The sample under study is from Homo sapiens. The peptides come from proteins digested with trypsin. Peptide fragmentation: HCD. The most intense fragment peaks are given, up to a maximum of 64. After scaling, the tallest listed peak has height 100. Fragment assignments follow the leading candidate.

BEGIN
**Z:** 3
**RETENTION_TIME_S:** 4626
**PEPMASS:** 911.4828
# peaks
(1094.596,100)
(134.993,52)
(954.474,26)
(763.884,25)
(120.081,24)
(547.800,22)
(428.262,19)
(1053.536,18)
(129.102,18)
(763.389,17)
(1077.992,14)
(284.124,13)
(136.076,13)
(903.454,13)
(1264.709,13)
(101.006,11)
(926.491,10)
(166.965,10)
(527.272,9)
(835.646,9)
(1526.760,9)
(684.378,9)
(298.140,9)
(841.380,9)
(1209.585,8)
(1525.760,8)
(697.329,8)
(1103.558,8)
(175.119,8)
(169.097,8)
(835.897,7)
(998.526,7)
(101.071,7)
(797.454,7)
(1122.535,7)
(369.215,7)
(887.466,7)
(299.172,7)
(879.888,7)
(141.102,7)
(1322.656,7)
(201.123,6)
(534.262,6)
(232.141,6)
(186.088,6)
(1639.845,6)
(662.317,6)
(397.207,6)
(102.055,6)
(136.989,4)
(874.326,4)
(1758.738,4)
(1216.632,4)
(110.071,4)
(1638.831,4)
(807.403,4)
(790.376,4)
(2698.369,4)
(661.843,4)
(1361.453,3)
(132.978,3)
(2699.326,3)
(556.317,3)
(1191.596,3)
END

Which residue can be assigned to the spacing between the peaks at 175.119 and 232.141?
The separation is 57.022, consistent with glycine (G) at residue mass 57.021.

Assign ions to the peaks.
y1 175.119
y2 232.141
y4 428.262
y5 556.317
y6 684.378
y7 797.454
y8 926.491
y10 1094.596
y10++ 547.800
y12 1264.709
b5 534.262
b6 697.329
b8 841.380
b9 954.474
b10 1053.536
b10++ 527.272
b15 1525.760
b15++ 763.389
b16 1638.831
b12-H2O 1209.585
b13-H2O 1322.656
b13-H2O++ 661.843
internal PA-CO 141.102
internal PA 169.097
internal QG 186.088
internal SL 201.123
internal PAE 298.140
internal LQG 299.172
immonium Q 101.071
immonium E 102.055
immonium H 110.071
immonium Y 136.076
b15++ M+1 763.884
b15 M+1 1526.760
b16 M+1 1639.845

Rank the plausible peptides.
[Gln->pyro-Glu]-QLHTAYSGLVSSLQGLPAELQQPVGR 99%

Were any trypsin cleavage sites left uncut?
None.

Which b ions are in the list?
b5, b6, b8, b9, b10, b15 and b16.

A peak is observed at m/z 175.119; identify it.
That's y1 at m/z 175.119, in other words the last residue (R), charge 1+.